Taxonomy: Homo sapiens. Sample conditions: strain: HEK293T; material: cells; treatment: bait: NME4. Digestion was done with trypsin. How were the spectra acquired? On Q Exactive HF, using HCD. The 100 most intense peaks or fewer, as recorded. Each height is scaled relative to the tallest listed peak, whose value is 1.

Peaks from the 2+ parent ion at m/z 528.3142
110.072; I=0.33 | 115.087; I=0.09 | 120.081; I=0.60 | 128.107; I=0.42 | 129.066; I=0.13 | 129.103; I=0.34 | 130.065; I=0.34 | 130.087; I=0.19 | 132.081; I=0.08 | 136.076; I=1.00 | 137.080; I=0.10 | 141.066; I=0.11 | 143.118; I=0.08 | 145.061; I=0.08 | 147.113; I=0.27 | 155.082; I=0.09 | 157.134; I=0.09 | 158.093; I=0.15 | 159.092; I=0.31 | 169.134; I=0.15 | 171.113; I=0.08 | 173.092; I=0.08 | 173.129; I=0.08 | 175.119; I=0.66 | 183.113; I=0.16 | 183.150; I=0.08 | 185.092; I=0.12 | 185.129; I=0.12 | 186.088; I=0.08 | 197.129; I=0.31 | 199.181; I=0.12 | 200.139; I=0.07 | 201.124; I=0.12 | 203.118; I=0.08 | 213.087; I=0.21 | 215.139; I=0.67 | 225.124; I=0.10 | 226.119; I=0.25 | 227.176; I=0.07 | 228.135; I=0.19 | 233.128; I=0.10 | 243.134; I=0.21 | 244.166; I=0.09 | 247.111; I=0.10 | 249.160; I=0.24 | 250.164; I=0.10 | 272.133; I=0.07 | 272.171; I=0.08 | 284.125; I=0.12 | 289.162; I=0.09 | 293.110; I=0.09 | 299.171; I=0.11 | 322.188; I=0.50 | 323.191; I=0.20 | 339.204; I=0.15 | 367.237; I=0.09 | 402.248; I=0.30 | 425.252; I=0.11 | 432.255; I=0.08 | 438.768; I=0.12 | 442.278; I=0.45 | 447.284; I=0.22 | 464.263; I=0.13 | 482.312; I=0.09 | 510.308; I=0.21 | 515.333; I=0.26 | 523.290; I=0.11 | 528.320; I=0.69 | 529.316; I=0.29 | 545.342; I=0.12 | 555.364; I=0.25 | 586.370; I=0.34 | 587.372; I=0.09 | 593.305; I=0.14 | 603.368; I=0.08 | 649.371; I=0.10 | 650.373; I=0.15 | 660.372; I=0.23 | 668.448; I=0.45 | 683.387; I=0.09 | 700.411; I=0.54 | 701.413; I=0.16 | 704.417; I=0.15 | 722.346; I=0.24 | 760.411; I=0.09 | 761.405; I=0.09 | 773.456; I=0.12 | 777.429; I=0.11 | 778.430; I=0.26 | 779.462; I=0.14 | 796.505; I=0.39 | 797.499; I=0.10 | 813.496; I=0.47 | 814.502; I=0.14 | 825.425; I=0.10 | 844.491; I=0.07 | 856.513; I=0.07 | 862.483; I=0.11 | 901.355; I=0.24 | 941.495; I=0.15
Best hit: EILNAILNR
Confidence: almost certain
Elemental formula: C46H82N14O14 | Calculated mass: 1054.6135 Da | Bond coverage: 7 of 8 | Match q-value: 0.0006 | From protein: PMS1 protein homolog 1 (PMS1, P54277) | Observed mass: 1054.614 Da | Order taken from the database: E1-I2
Peak annotations:
158.093: y1-NH3
175.119: y1
215.139: a2
225.124: b2-H2O
243.134: b2
272.133: y2-NH3
289.162: y2
299.171: internal-LNA
402.248: y3
515.333: y4
523.290: b5-H2O
586.370: y5
587.372: y5 M+1
683.387: y6-NH3
700.411: y6
701.413: y6 M+1
813.496: y7
814.502: y7 M+1